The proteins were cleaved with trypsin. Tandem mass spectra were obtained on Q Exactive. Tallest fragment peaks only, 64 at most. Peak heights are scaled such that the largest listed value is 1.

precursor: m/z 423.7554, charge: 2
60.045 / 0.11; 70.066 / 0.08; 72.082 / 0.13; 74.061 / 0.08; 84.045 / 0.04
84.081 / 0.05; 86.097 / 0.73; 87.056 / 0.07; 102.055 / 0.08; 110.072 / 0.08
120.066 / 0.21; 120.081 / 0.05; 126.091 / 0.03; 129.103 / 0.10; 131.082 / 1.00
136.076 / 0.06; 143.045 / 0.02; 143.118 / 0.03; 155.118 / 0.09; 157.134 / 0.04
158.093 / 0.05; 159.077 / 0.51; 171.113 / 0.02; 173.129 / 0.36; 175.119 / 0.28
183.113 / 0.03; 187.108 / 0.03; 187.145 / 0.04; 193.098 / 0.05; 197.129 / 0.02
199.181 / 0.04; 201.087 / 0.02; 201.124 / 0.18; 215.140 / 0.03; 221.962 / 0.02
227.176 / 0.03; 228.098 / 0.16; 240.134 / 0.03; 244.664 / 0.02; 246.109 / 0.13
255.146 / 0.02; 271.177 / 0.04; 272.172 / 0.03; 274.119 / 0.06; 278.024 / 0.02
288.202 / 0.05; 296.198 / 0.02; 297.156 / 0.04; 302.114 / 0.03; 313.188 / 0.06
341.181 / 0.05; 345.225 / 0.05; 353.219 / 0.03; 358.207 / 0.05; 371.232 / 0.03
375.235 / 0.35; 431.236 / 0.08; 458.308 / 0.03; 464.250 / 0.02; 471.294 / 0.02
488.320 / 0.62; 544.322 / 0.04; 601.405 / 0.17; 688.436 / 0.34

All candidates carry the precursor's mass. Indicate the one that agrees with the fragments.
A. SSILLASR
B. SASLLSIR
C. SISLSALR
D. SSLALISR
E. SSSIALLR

Best fit: B

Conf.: almost certain, 99%
Annotation:
a1 60.045
imm(L/I) 86.097
a2 131.082
y1-NH3 158.093
b2 159.077
internal SL-CO 173.129
y1 175.119
internal SL-H2O 183.113
internal LL-CO 199.181
internal SL 201.124
internal LL 227.176
b3-H2O 228.098
y4++ 244.664
b3 246.109
y2-NH3 271.177
y2 288.202
b4-H2O 341.181
y3-NH3 358.207
y7-H2O++ 371.232
y3 375.235
y4-NH3 471.294
y4 488.320
y5 601.405
y6 688.436